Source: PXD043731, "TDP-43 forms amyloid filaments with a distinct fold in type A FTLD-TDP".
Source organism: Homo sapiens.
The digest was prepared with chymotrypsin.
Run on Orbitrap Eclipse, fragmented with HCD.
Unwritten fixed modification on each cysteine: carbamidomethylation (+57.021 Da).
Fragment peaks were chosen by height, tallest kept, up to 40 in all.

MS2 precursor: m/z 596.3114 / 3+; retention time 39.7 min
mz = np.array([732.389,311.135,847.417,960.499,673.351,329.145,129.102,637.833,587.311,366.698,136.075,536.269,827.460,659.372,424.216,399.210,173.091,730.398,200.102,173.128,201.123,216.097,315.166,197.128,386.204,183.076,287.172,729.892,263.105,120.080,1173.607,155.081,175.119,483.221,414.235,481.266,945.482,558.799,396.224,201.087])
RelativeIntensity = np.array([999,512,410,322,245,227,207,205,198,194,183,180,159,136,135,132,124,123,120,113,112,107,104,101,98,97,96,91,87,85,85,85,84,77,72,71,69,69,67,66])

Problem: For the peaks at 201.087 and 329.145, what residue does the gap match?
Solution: The gap comes to 128.058. The residue that fits is glutamine (Q), residue mass 128.059.

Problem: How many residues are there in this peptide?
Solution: Residue count: 17.

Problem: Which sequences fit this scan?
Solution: EAQIATGGVIDPVHSHR
Chance of being right: 99%
Also possible: -

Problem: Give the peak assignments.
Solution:
y1+: 175.119
y3+: 399.210
y4+: 536.269
y6+: 732.389
y6++: 366.698
y7+: 847.417
y7++: 424.216
y8+: 960.499
y10++: 558.799
y11+: 1173.607
y11++: 587.311
y12++: 637.833
y13++: 673.351
y14++: 729.892
b2+: 201.087
b3+: 329.145
b2-H2O+: 183.076
b3-H2O+: 311.135
a2+: 173.091
int(PV): 197.128
int(AQ): 200.102
int(TGG): 216.097
int(TGGV): 315.166
int(QIAT): 414.235
y14++ isotope: 730.398

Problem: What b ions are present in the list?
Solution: b2 and b3.